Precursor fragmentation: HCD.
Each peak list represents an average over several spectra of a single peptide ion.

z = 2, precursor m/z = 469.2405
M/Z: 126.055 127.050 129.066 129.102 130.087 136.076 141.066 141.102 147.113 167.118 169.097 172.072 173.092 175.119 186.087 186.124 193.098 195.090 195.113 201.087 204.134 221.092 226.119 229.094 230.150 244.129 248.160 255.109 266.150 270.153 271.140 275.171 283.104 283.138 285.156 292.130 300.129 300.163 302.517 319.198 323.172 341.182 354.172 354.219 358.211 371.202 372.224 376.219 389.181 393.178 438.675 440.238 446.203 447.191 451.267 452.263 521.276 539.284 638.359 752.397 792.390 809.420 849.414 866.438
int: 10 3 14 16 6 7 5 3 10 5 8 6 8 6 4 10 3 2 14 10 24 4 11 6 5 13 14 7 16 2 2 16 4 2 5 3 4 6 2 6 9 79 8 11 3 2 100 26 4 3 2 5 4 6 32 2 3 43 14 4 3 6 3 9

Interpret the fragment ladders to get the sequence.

Precursor (2+) at m/z 469.2405: neutral mass 936.466 Da.

y ladder as read from the C-terminus, with water plus a proton (19.018) as the base:
y1 147.113: +128.095 = K
y2 248.160: +101.047 = T
y3 319.198: +71.038 = A
y4 376.219: +57.021 = G
y5 539.284: +163.065 = Y
y6 638.359: +99.075 = V
y7 752.397: +114.038 = N
y8 809.420: +57.023 = G
y9 866.438: +57.018 = G
Subtracting the last y ion from MH+: 71.04 = A

In the b series, reading runs from the N-terminus and begins at a proton (1.007):
b? 129.066: +128.059 = a gap, perhaps Q, or A + G
b? 186.087: +57.021 = G
b? 300.129: +114.042 = N

The matched sequence, AGGNVYGATK, has a theoretical mass of 936.466 Da.

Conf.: near certain
Identified fragments: b2 = 129.07, y1-H2O = 129.10, y1-NH3 = 130.09, immonium Y = 136.08, y1 = 147.11, b3 = 186.09, int(GGN) = 229.09, y2-H2O = 230.15, y2 = 248.16, int(GNV) = 271.14, b4-NH3 = 283.10, int(YGA) = 292.13, b4 = 300.13, y3 = 319.20, y4-H2O = 358.21, y4 = 376.22, int(YGAT) = 393.18, y5-H2O = 521.28, y5 = 539.28, y6 = 638.36, y7 = 752.40, y8-NH3 = 792.39, y8 = 809.42, y9-NH3 = 849.41, y9 = 866.44